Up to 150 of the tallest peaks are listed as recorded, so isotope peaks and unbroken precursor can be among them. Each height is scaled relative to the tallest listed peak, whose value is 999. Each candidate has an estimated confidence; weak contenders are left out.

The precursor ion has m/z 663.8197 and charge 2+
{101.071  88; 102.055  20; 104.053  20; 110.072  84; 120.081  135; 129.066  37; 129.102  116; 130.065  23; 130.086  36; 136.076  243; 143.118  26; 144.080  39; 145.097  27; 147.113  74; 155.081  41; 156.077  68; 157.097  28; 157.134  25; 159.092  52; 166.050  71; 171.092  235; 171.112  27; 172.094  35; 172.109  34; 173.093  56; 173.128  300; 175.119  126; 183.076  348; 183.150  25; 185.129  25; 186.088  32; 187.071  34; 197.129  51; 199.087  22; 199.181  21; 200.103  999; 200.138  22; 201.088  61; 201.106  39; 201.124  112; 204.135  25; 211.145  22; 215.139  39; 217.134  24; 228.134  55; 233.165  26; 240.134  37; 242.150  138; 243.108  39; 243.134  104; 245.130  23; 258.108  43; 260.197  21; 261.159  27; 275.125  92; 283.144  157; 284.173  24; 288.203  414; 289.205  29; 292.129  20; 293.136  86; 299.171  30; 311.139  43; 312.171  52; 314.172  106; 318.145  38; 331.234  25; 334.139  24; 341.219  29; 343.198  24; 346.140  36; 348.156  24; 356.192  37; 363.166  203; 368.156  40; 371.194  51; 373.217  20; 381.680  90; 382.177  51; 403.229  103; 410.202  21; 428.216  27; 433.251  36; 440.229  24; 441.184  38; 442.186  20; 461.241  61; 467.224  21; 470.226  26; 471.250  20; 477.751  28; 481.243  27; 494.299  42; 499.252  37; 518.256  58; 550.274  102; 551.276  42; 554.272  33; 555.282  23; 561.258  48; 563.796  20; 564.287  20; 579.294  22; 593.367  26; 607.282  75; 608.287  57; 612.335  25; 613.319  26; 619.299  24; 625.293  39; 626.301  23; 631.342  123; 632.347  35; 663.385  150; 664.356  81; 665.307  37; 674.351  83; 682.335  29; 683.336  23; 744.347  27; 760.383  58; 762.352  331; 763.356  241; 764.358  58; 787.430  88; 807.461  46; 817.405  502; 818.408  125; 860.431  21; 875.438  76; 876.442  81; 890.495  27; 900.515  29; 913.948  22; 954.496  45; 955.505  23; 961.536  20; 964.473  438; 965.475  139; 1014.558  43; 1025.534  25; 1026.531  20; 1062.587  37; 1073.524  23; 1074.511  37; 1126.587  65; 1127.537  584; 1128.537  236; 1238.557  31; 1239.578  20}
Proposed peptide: AQYFGELN(+0.98)DLR
Confidence in the match: 0.99
Chemical formula: C59H87N15O20
Theoretical neutral mass: 1325.6252 Da
Protein match: Myosin heavy chain, muscle (PSYICH_LOCUS1747, A0A9P0CBR1)
Residues: 1219-1229
Organism: Psylliodes chrysocephalus
Stretches of unproven order: A1-Q2
Matched peaks: 101.071 is immonium Q | 102.055 is immonium E | 120.081 is immonium F | 136.076 is immonium Y | 172.109 is a2 | 175.119 is y1 | 183.076 is b2-NH3 | 187.071 is internal GE | 200.103 is b2 | 201.106 is b2 isotope | 215.139 is internal EL-CO | 243.134 is internal EL | 283.144 is internal YF-CO | 288.203 is y2 | 289.205 is y2 isotope | 292.129 is internal QY | 311.139 is internal YF | 334.139 is internal FGE | 346.140 is b3-NH3 | 363.166 is b3 | 403.229 is y3 | 518.256 is y4 | 619.299 is y10-H2O^2+ | 631.342 is y5 | 632.347 is y5 isotope | 760.383 is y6 | 817.405 is y7 | 818.408 is y7 isotope | 964.473 is y8 | 965.475 is y8 isotope | 1127.537 is y9 | 1128.537 is y9 isotope | 1238.557 is y10-NH3

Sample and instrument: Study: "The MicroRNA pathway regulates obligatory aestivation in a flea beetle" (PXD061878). The sample is from Psylliodes chrysocephalus. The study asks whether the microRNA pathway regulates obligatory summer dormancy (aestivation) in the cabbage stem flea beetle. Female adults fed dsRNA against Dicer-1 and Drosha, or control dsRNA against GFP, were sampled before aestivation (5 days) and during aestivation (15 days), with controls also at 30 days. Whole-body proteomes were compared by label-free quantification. Sample details: material: whole body, adult females (pool of 4). Proteins were cut into peptides with trypsin. MS2 spectra: HCD, acquired on Q Exactive.